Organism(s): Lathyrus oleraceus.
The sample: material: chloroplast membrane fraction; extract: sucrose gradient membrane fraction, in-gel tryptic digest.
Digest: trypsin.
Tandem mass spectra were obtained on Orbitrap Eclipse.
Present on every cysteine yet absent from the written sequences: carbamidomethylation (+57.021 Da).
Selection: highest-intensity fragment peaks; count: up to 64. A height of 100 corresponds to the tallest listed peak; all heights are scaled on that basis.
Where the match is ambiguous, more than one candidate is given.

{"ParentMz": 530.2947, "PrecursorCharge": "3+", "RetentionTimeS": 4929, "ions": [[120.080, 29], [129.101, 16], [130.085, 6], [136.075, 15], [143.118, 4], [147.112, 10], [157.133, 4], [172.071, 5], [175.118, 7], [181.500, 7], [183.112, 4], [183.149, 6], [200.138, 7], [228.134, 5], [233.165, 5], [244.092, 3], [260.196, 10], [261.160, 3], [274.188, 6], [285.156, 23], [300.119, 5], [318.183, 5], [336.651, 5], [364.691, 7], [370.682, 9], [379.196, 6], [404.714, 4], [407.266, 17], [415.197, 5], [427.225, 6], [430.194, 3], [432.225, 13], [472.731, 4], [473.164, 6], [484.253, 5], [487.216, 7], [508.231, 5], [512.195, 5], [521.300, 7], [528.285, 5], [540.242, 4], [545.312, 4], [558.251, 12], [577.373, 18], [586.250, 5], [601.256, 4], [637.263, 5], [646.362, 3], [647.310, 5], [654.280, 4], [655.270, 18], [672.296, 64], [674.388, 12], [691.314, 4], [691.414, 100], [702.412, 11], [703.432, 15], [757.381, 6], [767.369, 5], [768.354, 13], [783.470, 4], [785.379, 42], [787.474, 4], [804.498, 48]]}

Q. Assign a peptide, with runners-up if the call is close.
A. AKDN[Deamidated]GANIINGLFLK (prob. 0.95)

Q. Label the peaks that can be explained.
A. 147.112: y1; 260.196: y2; 407.266: y3; 577.373: y5; 691.414: y6; 804.498: y7; 200.138: b2; 430.194: b4; 487.216: b5; 558.251: b6; 672.296: b7; 336.651: b7²⁺; 785.379: b8; 129.101: y1-H2O; 130.085: y1-NH3; 674.388: y6-NH3; 787.474: y7-NH3; 183.112: b2-NH3; 540.242: b6-H2O; 654.280: b7-H2O; 655.270: b7-NH3; 767.369: b8-H2O; 768.354: b8-NH3; 757.381: a8; 172.071: internal NG; 228.134: internal NI; 233.165: internal LF-CO; 244.092: internal N[Deamidated]GA; 261.160: internal LF; 285.156: internal ING; 318.183: internal GLF; 432.225: internal NGLF; 120.080: imm(F)

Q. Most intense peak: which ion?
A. The ion at m/z 691.414 is y6, corresponding to the last 6 residues (NGLFLK), charge 1+.

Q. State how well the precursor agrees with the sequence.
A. The calculated m/z equals 530.2946; accordingly, the error equals +0.1 ppm.

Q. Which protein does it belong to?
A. Geranylgeranyl diphosphate reductase, chloroplastic (KIW84_041657, A0A9D4XD85, Pisum sativum), residues 153 to 167.

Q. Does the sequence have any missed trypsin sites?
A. 1 missed, following K2.